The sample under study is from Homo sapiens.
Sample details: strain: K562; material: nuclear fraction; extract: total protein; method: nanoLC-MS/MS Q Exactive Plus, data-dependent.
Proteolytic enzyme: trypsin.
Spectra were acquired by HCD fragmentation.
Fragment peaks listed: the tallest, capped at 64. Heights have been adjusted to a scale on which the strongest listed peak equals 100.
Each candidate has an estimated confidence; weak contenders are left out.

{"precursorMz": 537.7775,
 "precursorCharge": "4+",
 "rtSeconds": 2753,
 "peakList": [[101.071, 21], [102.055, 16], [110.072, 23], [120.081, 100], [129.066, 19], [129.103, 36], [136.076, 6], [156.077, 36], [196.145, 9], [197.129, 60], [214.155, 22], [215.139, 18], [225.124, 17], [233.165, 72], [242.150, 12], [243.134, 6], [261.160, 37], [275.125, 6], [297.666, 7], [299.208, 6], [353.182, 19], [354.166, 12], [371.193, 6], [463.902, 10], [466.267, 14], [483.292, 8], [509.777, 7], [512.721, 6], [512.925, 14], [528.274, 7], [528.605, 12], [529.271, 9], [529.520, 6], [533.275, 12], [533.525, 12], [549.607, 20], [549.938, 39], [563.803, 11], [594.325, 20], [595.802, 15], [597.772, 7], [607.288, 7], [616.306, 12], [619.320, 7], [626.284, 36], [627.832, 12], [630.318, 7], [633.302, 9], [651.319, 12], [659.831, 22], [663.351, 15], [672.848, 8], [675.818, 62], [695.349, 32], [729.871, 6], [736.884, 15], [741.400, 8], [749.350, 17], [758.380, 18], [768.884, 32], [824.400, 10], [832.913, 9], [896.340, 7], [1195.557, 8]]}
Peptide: QIEIQFAQGDRKTPNQM[+15.9949]K, probability 99%
Mods: oxidation on M17 | Calculated monoisotopic mass: 2147.0793 Da | Explained intensity: 47% | Species: Homo sapiens | Neutral mass: 2147.081 Da | Order not shown by the fragments: Q1-I2, G9-D10, R11-T13, P14-K18
What each peak is:
| m/z | ion |
|---|---|
| 633.302 | y5+ |
| 509.777 | y8++ |
| 595.802 | y10++ |
| 659.831 | y11++ |
| 695.349 | y12++ |
| 463.902 | y12+++ |
| 768.884 | y13++ |
| 512.925 | y13+++ |
| 832.913 | y14++ |
| 242.150 | b2+ |
| 371.193 | b3+ |
| 129.103 | y1-H2O+ |
| 563.803 | y10-CH4SO++ |
| 627.832 | y11-CH4SO++ |
| 651.319 | y11-NH3++ |
| 663.351 | y12-CH4SO++ |
| 736.884 | y13-CH4SO++ |
| 824.400 | y14-NH3++ |
| 225.124 | b2-NH3+ |
| 353.182 | b3-H2O+ |
| 354.166 | b3-NH3+ |
| 466.267 | b4-H2O+ |
| 594.325 | b5-H2O+ |
| 741.400 | b6-H2O+ |
| 101.071 | a1+ |
| 214.155 | a2+ |
| 533.275 | parent-H2O++++ |
| 533.525 | parent-NH3++++ |
| 102.055 | Imm-E |
| 120.081 | Imm-F |